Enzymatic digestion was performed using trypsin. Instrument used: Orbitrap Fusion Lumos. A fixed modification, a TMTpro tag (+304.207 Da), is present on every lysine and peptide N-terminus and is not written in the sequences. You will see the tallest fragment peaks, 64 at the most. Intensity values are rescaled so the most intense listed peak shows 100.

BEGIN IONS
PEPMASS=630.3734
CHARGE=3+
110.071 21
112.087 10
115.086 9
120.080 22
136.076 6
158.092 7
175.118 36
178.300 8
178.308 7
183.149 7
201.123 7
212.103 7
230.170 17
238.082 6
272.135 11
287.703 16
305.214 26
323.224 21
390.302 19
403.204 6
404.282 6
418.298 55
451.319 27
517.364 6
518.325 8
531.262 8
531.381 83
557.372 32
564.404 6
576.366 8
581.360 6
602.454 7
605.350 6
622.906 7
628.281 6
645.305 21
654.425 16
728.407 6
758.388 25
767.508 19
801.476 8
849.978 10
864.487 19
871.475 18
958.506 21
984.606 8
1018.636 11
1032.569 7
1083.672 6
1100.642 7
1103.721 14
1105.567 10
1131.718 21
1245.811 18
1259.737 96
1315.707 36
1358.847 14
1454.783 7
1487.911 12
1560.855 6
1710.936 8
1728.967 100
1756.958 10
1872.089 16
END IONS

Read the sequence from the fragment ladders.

The precursor has m/z 630.3734 and charge 3+, which gives a neutral mass of 1888.098 Da.

The y series goes from the C-terminus, and its starting value is water plus a proton (19.018):
y1 175.118: +156.100 = R
y3 403.204: +228.086 = tentatively M + P, or N + N, order unknown
y4 531.262: +128.058 = Q
y5 645.305: +114.043 = N
y6 758.388: +113.083 = L/I
y7 871.475: +113.087 = L/I
y8 958.506: +87.031 = S
y9 1105.567: +147.061 = F
y11 1315.707: +210.140 = tentatively L/I + P, order unknown
From the final y ion to the whole peptide (MH+): 573.40 = tentatively L/I + R, after taking off the terminal +304.21, order unknown

Reading the b ions from the N-terminus, with a proton (1.007) as the start:
b1 418.298: +417.291 = L/I with the terminal +304.21
b? 1018.636: +600.338 = a stretch of undetermined residues
b? 1131.718: +113.082 = L/I
b? 1358.847: +227.129 = tentatively A + R, or L/I + N, or Q + V, order unknown

Across the two ladders, b 418.298 to the complement of y 1315.707: 156.11 = R

Combined: LR{210.140}FSLLNQ{228.086}R. These steps give only the mass of each gap. Mass does not tell L from I, so L stands for either.

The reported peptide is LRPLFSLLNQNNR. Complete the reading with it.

Gap 210.140 -> PL (210.137)
Gap 228.086 -> NN (228.086)
The whole peptide comes to 1888.097 Da, against 1888.098 measured.

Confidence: near certain, 99%
Labelled peaks:
112.087: immonium R-NH3
120.080: immonium F
158.092: y1-NH3
175.118: y1
201.123: internal SL
272.135: y2-NH3
287.703: b2(2+)
305.214: intact tag
390.302: a1
403.204: y3
418.298: b1
531.262: y4
557.372: b2-NH3
622.906: b8(2+)
628.281: y5-NH3
645.305: y5
654.425: b3-NH3
758.388: y6
767.508: b4-NH3
871.475: y7
958.506: y8
1018.636: b6
1103.721: a7
1105.567: y9
1131.718: b7
1315.707: y11
1358.847: b9
1454.783: y12-NH3